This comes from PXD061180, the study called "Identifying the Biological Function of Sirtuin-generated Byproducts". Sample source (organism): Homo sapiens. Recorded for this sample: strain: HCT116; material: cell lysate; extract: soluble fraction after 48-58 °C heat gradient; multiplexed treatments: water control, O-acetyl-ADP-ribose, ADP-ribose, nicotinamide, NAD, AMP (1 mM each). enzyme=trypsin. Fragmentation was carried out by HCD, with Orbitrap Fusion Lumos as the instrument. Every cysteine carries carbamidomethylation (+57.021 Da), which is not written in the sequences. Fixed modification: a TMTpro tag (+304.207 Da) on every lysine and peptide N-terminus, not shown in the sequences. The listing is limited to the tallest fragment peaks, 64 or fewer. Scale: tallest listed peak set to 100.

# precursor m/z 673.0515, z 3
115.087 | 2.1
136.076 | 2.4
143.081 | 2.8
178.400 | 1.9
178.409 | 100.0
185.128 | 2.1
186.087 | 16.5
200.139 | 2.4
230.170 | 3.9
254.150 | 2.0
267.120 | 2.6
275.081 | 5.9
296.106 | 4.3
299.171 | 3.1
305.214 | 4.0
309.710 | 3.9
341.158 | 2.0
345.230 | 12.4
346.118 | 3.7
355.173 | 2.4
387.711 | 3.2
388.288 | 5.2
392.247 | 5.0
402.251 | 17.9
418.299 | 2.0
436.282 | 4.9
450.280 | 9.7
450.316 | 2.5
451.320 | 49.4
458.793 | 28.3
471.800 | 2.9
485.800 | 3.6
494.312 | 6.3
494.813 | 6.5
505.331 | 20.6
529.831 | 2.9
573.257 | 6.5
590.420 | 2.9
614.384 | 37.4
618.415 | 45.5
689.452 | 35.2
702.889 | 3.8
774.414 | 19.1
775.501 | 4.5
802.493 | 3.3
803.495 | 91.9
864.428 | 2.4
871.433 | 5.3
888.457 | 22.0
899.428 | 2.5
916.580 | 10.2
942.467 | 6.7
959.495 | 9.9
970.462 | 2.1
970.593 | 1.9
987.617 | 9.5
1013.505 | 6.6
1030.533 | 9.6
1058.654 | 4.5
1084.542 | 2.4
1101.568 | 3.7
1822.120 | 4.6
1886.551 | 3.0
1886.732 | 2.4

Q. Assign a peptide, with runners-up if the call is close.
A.
- SLIANLAAANCYK (prob. 0.99)

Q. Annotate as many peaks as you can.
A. b5 = 803.495, y1 = 451.320, b3 = 618.415, y2 = 614.384, b4 = 689.452, y4 = 888.457, b2 = 505.331, y3 = 774.414, internal-AN = 186.087, b6 = 916.580, y5 = 959.495, y6 = 1030.533, b7 = 987.617, y5-NH3 = 942.467, y6-NH3 = 1013.505, internal-NC = 275.081, y4-NH3 = 871.433, b1 = 392.247, a5 = 775.501, b8 = 1058.654, tag ion = 305.214, y7 = 1101.568, internal-ANC = 346.118, y3++ = 387.711, internal-IAN = 299.171, a3 = 590.420, internal-AA = 143.081, immonium Y = 136.076, y7-NH3 = 1084.542, internal-IA = 185.128, internal-AA-CO = 115.087, b7-NH3 = 970.593

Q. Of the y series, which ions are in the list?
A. y1, y2, y3, y4, y5, y6 and y7.